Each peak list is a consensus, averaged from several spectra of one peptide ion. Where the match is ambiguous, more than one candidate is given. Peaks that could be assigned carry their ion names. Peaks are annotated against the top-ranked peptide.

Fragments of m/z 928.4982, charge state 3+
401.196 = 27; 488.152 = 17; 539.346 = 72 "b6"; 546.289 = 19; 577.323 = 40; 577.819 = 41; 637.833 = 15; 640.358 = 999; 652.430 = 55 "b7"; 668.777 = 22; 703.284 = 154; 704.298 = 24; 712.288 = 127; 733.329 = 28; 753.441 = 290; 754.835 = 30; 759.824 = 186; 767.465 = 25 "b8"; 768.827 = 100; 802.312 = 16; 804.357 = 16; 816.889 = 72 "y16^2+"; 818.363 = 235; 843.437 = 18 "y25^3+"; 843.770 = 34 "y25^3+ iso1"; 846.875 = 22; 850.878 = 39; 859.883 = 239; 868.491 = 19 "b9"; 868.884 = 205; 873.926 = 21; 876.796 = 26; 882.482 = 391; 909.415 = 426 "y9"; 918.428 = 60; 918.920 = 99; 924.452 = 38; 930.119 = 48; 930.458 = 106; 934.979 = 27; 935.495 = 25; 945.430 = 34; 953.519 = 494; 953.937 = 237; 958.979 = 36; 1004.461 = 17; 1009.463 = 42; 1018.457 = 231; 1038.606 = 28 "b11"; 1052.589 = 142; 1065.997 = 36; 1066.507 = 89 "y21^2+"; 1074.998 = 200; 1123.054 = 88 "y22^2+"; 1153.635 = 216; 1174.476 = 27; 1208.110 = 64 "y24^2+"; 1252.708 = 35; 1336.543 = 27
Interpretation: GVVIGLLDTGILPTHPSFGDAGMPPPPK
Match probability: 90%
PTMs: none
Theoretical neutral mass: 2782.4728 Da
Explained intensity: 15%
Backbone bonds with an ion: 9 of 27
Order not shown by the fragments: G1-V3, G5-L6, G10-I11, P13-G19, D20-K28

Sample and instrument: The analysed material came from Zea mays. Fragmented by CID.